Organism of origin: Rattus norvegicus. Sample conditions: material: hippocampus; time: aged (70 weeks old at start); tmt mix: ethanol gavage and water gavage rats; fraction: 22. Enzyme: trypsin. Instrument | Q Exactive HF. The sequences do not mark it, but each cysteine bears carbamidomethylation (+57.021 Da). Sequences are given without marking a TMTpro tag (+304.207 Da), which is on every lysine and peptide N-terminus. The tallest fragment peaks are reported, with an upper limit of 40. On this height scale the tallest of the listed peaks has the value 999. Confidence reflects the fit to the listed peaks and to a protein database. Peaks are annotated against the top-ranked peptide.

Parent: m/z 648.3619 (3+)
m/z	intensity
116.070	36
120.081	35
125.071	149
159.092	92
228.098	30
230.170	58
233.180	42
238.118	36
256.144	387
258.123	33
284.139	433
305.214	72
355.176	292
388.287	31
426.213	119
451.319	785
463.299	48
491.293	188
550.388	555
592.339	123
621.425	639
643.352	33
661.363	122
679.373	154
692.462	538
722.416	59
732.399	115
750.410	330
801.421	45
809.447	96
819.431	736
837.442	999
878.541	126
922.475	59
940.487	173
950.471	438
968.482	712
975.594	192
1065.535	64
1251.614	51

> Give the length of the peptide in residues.
A total of 12 residues.

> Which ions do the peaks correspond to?
m/z 451.32: y1
m/z 550.39: y2
m/z 621.43: y3
m/z 692.46: y4
m/z 878.54: y5
m/z 975.59: y6
m/z 491.29: b1
m/z 592.34: b2
m/z 679.37: b3
m/z 750.41: b4
m/z 837.44: b5
m/z 968.48: b6
m/z 1065.54: b7
m/z 1251.61: b8
m/z 661.36: b3-H2O
m/z 732.40: b4-H2O
m/z 819.43: b5-H2O
m/z 950.47: b6-H2O
m/z 463.30: a1
m/z 722.42: a4
m/z 809.45: a5
m/z 940.49: a6
m/z 256.14: PW-CO internal
m/z 258.12: WA internal
m/z 284.14: PW internal
m/z 355.18: PWA internal
m/z 426.21: PWAA internal
m/z 159.09: immonium W
m/z 305.21: whole tag

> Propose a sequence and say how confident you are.
- WTSASMPWAAVK (99%)

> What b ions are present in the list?
b1, b2, b3, b4, b5, b6, b7 and b8.

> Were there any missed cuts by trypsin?
It has none.

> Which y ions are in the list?
y1, y2, y3, y4, y5 and y6.

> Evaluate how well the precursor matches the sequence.
m/z (calc) = 648.3617; error = +0.4 ppm.